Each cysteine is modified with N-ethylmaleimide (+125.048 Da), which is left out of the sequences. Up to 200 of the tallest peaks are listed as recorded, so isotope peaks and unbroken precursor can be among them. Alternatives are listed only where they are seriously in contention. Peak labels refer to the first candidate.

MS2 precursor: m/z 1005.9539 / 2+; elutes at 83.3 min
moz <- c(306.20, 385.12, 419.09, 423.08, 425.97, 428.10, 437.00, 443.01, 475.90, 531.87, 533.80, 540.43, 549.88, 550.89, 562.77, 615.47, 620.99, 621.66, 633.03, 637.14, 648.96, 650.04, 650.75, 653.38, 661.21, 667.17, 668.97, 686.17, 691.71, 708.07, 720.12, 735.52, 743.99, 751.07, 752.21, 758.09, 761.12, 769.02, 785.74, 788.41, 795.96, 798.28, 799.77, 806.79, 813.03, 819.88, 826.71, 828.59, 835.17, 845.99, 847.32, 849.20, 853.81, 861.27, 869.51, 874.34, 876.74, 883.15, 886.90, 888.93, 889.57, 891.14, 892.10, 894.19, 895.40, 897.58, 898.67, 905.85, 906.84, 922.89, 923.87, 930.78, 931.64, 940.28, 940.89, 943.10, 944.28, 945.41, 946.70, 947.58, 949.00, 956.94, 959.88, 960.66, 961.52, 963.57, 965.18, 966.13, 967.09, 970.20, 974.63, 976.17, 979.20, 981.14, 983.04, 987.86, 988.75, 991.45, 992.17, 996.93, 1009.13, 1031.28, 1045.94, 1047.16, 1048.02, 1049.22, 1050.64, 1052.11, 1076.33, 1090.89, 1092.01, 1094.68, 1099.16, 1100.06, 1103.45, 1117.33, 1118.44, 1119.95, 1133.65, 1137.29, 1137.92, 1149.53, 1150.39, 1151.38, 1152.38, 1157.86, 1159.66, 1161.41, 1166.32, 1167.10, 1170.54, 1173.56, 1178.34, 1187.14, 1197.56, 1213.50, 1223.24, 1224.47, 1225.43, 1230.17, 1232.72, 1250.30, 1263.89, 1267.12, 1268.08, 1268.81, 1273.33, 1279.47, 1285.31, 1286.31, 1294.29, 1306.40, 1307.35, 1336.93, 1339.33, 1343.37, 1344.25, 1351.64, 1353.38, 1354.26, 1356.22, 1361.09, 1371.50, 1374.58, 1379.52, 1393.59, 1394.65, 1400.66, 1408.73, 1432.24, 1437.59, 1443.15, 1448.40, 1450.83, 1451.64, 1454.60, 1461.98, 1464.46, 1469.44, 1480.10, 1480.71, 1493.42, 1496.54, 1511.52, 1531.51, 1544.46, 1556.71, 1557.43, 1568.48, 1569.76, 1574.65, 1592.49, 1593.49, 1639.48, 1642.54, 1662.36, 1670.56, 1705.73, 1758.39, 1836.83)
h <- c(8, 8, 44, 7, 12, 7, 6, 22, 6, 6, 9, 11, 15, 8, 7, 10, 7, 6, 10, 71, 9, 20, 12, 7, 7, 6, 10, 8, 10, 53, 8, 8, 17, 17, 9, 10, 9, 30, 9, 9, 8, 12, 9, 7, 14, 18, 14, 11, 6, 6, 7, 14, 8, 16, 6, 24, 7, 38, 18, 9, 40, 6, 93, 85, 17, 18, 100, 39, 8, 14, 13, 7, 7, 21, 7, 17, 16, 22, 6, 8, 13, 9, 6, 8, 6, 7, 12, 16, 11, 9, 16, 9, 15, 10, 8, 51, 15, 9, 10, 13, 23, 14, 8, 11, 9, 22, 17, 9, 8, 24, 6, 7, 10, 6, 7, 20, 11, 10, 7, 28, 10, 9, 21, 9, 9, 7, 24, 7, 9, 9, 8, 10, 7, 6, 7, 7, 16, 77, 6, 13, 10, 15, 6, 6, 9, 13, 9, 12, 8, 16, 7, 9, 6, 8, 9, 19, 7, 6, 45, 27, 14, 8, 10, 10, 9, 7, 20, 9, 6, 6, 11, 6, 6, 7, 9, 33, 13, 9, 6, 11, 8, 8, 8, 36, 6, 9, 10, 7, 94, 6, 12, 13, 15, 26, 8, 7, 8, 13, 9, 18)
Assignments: 419.09 [y3 +LMR], 637.14 [y5 +SM], 708.07 [y6 +A], 894.19 [y7 +W], 1009.13 [y8 +D], 1137.29 [y9 +Q], 1224.47 [y10 +S], 1353.38 [y11 +E], 1454.60 [y12 +T], 1511.52 [y13 +G], 1568.48 [y14 +G], 1639.48 [y15 +A], 892.10 [y17++ +SG], 443.01 [b5], 874.34 [b10], 1117.33 [b12 +QD], 1374.58 [b14 +WA], 1592.49 [b16 +SM], 1705.73 [b17 +L], 425.97 [b5-NH3], 769.02 [b9-H2O], 1285.31 [b13-H2O], 1286.31 [b13-NH3], 996.93 [prec-H2O++], 1118.44 [b12 isotope], 1225.43 [y10 isotope], 1354.26 [y11 isotope], 1593.49 [b16 isotope]
Assignment: INSGAGGTESQDWASMLMR
Confidence in the match: 0.99
Modifications: none; Formula: C82H131N25O30S2; Error: -0.1 ppm; Explained intensity: 33%; Measured neutral mass: 2009.893 Da; Order not shown by the fragments: I1-N2, S3-G4, S15-M16, M18-R19

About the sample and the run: The proteins underwent trypsin digestion. How were the spectra acquired? On Orbitrap Fusion Lumos, using CID. Expect fragment mass errors of up to 0.5 m/z.